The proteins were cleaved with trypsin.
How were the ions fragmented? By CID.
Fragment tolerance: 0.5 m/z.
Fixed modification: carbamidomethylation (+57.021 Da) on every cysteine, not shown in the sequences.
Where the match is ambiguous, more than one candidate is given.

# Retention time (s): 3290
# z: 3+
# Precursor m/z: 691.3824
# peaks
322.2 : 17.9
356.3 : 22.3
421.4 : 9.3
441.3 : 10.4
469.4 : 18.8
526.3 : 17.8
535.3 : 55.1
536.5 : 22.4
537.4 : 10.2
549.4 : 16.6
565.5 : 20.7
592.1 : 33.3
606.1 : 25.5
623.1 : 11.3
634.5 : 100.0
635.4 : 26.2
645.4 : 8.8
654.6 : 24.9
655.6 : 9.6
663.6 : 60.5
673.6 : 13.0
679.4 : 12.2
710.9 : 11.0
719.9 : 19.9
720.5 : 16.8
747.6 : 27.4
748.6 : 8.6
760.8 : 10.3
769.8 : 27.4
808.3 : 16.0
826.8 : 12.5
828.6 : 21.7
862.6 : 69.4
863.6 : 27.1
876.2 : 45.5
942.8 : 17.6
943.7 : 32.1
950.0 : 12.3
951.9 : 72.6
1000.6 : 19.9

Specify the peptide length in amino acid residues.
It contains 19 residues.

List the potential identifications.
AVSSLKEIDGPIDIVNVFR
Estimated probability: 99%
Other possibilities: -

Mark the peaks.
634.5 y5
951.9 y17^2
862.6 y7
663.6 b13^2
535.3 y4
876.2 b17^2
943.7 b9
747.6 y6
769.8 b15^2
863.6 y7 iso1
635.4 y5 iso1
606.1 b12^2 or y16^3
654.6 b13-H2O^2
536.5 y4 iso1
828.6 b8
565.5 y10^2
1000.6 b10
719.9 b14^2
322.2 y2
549.4 b11^2
808.3 y14^2
826.8 b16^2
679.4 y12^2
623.1 y11^2
710.9 b14-H2O^2
421.4 y3
748.6 y6 iso1

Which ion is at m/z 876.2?
m/z 876.2 represents b17^2, namely the first 17 residues (AVSSLKEIDGPIDIVNV), charge 2+.

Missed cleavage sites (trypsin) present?
1, on the C-terminal side of K6.

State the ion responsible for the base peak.
For m/z 634.5, the assignment is y5: the last 5 residues (VNVFR), charge 1+.